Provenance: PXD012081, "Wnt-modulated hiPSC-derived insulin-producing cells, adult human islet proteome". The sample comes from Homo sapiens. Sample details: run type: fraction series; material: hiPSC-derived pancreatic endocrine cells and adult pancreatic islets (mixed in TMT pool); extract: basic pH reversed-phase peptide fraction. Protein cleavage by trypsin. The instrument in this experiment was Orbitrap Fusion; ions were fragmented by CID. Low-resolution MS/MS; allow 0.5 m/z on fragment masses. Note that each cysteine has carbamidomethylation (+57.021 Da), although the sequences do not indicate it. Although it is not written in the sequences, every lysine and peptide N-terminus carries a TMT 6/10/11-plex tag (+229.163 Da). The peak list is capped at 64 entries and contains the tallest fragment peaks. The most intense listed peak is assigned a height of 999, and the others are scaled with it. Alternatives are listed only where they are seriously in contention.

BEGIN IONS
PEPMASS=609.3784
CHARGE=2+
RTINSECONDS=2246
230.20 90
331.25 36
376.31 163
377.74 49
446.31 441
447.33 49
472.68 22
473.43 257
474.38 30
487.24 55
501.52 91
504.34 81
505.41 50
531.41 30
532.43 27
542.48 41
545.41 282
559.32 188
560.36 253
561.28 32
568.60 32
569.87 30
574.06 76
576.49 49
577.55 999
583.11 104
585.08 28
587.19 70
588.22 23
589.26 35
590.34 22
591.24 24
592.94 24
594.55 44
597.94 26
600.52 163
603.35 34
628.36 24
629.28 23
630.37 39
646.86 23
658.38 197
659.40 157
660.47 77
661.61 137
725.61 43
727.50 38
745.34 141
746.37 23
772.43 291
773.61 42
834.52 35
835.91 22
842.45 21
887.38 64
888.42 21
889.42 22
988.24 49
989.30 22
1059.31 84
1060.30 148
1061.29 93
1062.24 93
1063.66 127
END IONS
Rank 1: TDLVSPK, 0.99
Mods: only the fixed ones; Chemical formula: C49[13C]8H98N10[15N]2O16; Theoretical neutral mass: 1216.7433 Da; Mass error: -0.9 ppm; Intensity explained: 44%; Cleavages seen: 6 of 6; Source protein: Sphingomyelin phosphodiesterase 4 (SMPD4, Q9NXE4); Taxon: Homo sapiens; Measured neutral mass: 1216.742 Da
Labelled peaks:
- 331.25: b1
- 376.31: y1
- 446.31: b2
- 447.33: b2 isotope
- 473.43: y2
- 474.38: y2 isotope
- 531.41: a3
- 559.32: b3
- 560.36: y3
- 561.28: y3 isotope
- 600.52: precursor-H2O²⁺
- 630.37: a4
- 658.38: b4
- 659.40: y4
- 660.47: y4 isotope
- 727.50: b5-H2O
- 745.34: b5
- 746.37: b5 isotope
- 772.43: y5
- 773.61: y5 isotope
- 842.45: b6